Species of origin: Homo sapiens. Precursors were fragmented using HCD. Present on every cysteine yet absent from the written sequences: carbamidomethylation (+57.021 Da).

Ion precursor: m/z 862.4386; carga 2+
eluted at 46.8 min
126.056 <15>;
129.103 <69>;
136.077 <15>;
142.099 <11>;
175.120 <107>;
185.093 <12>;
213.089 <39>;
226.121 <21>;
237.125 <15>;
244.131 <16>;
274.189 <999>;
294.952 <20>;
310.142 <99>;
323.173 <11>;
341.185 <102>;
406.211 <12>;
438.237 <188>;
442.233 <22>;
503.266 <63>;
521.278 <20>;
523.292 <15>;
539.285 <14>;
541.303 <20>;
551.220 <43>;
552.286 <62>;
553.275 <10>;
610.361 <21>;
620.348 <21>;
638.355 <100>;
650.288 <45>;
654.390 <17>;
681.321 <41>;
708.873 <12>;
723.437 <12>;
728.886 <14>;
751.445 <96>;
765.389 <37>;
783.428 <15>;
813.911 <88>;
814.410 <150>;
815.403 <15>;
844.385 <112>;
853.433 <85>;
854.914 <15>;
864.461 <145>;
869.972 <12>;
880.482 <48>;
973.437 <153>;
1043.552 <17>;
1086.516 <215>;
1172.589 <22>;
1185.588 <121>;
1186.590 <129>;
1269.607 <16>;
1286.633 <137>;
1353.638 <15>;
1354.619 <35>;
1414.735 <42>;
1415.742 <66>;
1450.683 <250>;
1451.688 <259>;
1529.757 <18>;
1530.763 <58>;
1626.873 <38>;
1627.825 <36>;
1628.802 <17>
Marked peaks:
y1+ +R: 175.120
y2+ +V: 274.189
y4+ +YD: 552.286
y5+ +E: 681.321
y6+ +Y: 844.385
y7+ +E: 973.437
y8+ +I: 1086.516
y9+ +V: 1185.588
y10+ +T: 1286.633
y11+ +K: 1414.735
y12+ +D: 1529.757
y12++: 765.389
y13++ +P: 813.911
b3+ +PPD: 310.142
b4+ +K: 438.237
b5+ +T: 539.285
b6+ +V: 638.355
b7+ +I: 751.445
b8+ +E: 880.482
b9+ +Y: 1043.552
b10+ +E: 1172.589
b12+ +YD: 1450.683
y10-NH3+: 1269.607
b5-H2O+: 521.278
b6-H2O+: 620.348
a6+: 610.361
precursor-H2O++: 853.433
internal PD-CO: 185.093
internal PD: 213.089
internal DK: 244.131
internal PDK: 341.185
internal PDKT: 442.233
internal PDKTV: 541.303
internal PDKTVI: 654.390
imm(Y): 136.077
y13++ isotope: 814.410
y9+ isotope: 1186.590
y11+ isotope: 1415.742
b12+ isotope: 1451.688
Likeliest peptide: PPDKTVIEYEYDVR, probability 99%
Mods: none
Formula: C78H118N18O26
Monoisotopic mass: 1722.8465 Da
Matched intensity: 83%
Source protein: Interleukin-20 receptor subunit alpha (IL20RA, Q9UHF4)
Stretches of unproven order: Y11-D12